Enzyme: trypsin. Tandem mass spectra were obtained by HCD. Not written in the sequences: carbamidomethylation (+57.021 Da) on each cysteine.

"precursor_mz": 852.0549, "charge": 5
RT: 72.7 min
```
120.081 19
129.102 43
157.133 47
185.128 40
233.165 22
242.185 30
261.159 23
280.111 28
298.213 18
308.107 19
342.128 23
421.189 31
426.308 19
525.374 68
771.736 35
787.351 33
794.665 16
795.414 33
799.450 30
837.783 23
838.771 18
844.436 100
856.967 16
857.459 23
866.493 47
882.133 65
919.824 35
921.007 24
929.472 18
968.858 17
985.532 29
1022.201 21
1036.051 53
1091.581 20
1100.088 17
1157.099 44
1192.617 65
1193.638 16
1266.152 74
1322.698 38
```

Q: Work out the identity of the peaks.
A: y13^2+ (799.450), y14^2+ +D (856.967), y15^2+ +K (921.007), y16^2+ +E (985.532), y17^2+ +T (1036.051), y18^2+ +Q (1100.088), y19^2+ +N (1157.099), y19^3+ (771.736), y20^2+ +A (1192.617), y20^3+ (795.414), y21^2+ +F (1266.152), y21^3+ (844.436), y22^2+ +L (1322.698), y22^3+ (882.133), y23^3+ +L (919.824), y24^3+ +F (968.858), y25^3+ +C (1022.201), b2 +AI (185.128), b3 +L (298.213), b4 +K (426.308), b5 +V (525.374), b8 +PED (866.493), y18-NH3^2+ (1091.581), a2 (157.133), int FL-CO (233.165), int LK (242.185), int FL (261.159), int CF-CO (280.111), int CF (308.107), int PED (342.128), int CFL (421.189), F immonium (120.081)

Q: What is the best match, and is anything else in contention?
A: AILKVPEDPTQCFLLFANQTEKDIILREDLEELQAR (99%)

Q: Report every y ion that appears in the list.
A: y13, y14, y15, y16, y17, y18, y19, y20, y21, y22, y23, y24 and y25.